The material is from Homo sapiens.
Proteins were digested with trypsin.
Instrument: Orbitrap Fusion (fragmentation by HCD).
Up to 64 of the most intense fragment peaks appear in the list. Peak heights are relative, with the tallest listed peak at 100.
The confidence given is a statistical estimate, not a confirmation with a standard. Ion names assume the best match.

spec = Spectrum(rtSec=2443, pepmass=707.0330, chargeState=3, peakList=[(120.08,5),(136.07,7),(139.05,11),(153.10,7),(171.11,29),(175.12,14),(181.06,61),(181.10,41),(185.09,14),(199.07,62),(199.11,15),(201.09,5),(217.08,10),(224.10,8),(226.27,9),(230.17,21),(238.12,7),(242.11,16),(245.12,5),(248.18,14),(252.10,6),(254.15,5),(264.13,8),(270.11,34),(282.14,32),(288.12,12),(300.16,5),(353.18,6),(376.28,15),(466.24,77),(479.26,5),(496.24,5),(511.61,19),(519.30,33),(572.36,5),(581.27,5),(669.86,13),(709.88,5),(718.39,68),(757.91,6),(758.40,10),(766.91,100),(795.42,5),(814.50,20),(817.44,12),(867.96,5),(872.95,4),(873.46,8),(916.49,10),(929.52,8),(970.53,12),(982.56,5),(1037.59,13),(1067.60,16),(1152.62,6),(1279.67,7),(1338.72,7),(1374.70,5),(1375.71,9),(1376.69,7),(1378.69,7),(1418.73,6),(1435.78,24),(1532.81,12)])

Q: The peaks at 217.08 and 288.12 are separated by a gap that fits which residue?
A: The gap is 71.04, which matches alanine (A), residue mass 71.04.

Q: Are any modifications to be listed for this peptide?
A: Yes, this peptide carries acetylation on the N-terminus and a TMT 6/10/11-plex tag on K12.

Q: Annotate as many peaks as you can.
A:
- 175.12: y1 +R
- 466.24: y4 +GFS
- 581.27: y5 +D
- 1037.59: y7 +K(tmt)V
- 519.30: y7++
- 1152.62: y8 +D
- 1338.72: y10 +SV
- 669.86: y10++
- 1435.78: y11 +P
- 718.39: y11++
- 1532.81: y12 +P
- 766.91: y12++
- 817.44: y13++ +T
- 867.96: y14++ +T
- 916.49: y15++ +P
- 217.08: b2 +(ac)-SS
- 288.12: b3 +A
- 245.12: y2-NH3
- 1418.73: y11-NH3
- 709.88: y11-NH3++
- 757.91: y12-H2O++
- 758.40: y12-NH3++
- 199.07: b2-H2O
- 270.11: b3-H2O
- 171.11: int. PT-CO
- 181.10: int. PT-H2O
- 185.09: int. PS
- 199.11: int. PT
- 264.13: int. PPS-H2O
- 282.14: int. PPS
- 300.16: int. PTT
- 496.24: int. PPSVD
- 572.36: int. VDK(tmt)
- 120.08: imm. F
- 230.17: tag ion

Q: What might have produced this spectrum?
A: (ac)-SSAPTTPPSVDK(tmt)VDGFSR
Chance of being right: 0.99

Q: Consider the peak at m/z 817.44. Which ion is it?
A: mz=817.44; ion=y13++; description=the last 13 residues (TPPSVDKVDGFSR), charge 2+